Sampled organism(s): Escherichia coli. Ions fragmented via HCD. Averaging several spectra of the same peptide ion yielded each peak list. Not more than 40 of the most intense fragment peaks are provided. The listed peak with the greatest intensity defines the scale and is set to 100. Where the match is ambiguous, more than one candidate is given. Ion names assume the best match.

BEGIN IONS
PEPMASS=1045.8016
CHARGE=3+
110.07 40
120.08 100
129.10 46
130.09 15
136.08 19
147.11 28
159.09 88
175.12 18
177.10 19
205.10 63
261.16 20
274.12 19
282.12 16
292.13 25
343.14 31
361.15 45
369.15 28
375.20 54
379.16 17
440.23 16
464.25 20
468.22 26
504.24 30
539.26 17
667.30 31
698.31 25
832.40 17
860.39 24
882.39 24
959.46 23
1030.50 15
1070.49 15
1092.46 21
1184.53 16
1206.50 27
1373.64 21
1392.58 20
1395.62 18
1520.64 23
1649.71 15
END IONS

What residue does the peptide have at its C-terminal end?
K, lysine.

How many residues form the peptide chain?
Length: 30 residues.

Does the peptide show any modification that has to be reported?
Yes (a sodium ion in place of a proton on E16).

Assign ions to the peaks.
110.07 -> imm. H; 120.08 -> imm. F; 129.10 -> y1-H2O; 130.09 -> y1-NH3; 136.08 -> imm. Y; 147.11 -> y1; 159.09 -> imm. W; 177.10 -> a2; 205.10 -> b2; 261.16 -> y2; 274.12 -> b3-H2O; 282.12 -> int. GSH; 292.13 -> b3; 361.15 -> b4-H2O; 369.15 -> int. SGSH; 375.20 -> y4; 379.16 -> b4; 504.24 -> y5; 667.30 -> y6; 832.40 -> a9; 860.39 -> b9; 959.46 -> b10; 1030.50 -> b11; 1070.49 -> y10; 1184.53 -> y11; 1373.64 -> b14; 1649.71 -> y15

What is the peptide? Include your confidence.
* FGSSISGSHVAIDDIEGAWNSSTQYEGGNK with a sodium ion in place of a proton (+21.982 Da) (unlocalised) (0.99)